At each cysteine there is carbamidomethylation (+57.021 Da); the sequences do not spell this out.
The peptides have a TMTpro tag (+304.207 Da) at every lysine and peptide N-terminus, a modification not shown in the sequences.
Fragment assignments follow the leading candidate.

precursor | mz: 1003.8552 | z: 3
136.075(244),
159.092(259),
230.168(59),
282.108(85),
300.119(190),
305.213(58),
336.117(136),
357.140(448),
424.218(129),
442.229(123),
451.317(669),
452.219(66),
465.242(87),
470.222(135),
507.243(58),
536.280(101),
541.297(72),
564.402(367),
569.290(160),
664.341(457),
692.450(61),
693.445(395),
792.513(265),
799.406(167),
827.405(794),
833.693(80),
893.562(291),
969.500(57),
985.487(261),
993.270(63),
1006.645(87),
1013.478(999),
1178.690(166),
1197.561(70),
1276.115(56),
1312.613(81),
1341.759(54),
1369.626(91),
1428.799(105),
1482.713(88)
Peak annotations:
451.317 → y1 +K
564.402 → y2 +L
693.445 → y3 +E
792.513 → y4 +V
893.562 → y5 +T
1006.645 → y6 +I
1178.690 → y8 +GD
1341.759 → y9 +Y
1428.799 → y10 +S
465.242 → b1 +C
536.280 → b2 +A
664.341 → b3 +Q
827.405 → b4 +Y
1013.478 → b5 +W
1197.561 → b7 +PS
1312.613 → b8 +D
1369.626 → b9 +G
1482.713 → b10 +L
799.406 → a4
985.487 → a5
282.108 → internal PSD-H2O
300.119 → internal PSD
336.117 → internal YGD
357.140 → internal PSDG
470.222 → internal PSDGL
569.290 → internal PSDGLV
136.075 → imm Y
159.092 → imm W
305.213 → tag ion
Top candidate: CAQYWPSDGLVSYGDITVELK
Chance of being right: 0.99
Mods: only the fixed ones
Chemical formula: C124[13C]14H211N27[15N]4O41S
Monoisotopic mass: 3008.5451 Da
Mass error: -0.4 ppm
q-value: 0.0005
Protein match: Receptor-type tyrosine-protein phosphatase alpha (PTPRA, P18433)
Organism: Homo sapiens
Measured neutral mass: 3008.544 Da

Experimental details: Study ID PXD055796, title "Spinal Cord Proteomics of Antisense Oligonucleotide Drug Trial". The sample was prepared from Homo sapiens. Recorded for this sample: run type: fraction series; material: spinal cord tissue; extract: high-pH reversed-phase peptide fraction; fraction: 87. Digestion: trypsin. Instrument: Orbitrap Astral, HCD.